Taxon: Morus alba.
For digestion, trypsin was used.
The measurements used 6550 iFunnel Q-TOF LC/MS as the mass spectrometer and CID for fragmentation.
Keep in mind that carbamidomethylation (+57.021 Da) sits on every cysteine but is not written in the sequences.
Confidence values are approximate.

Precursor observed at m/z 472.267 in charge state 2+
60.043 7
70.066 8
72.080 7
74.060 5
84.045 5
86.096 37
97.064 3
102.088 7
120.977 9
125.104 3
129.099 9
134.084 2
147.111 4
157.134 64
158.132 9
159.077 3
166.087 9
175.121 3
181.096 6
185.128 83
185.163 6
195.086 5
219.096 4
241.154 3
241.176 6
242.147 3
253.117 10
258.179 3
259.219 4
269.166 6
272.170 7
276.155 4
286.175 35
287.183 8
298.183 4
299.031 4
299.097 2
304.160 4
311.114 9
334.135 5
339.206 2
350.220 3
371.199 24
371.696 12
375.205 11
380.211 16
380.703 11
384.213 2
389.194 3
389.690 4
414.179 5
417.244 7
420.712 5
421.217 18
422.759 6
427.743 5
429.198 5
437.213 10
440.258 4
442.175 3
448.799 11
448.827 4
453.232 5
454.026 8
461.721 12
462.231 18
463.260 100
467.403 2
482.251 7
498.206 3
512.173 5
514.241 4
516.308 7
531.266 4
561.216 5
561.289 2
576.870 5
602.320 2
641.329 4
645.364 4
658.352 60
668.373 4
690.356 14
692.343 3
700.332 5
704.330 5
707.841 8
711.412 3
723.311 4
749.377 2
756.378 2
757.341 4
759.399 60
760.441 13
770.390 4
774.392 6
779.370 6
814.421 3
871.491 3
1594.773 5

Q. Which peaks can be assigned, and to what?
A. 70.066 imm P | 72.080 imm V | 74.060 imm T | 84.045 imm E-H2O | 86.096 imm L/I | 147.111 y1 | 157.134 a2 | 185.128 b2 | 258.179 a3 | 276.155 y2 | 286.175 b3 | 371.199 y6-H2O++ | 371.696 y6-NH3++ | 427.743 y7-H2O++ | 462.231 y3 | 463.260 prec-H2O++ | 641.329 y5-NH3 | 658.352 y5 | 668.373 b6 | 759.399 y6

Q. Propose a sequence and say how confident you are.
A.
  ALTPVWEK | 0.90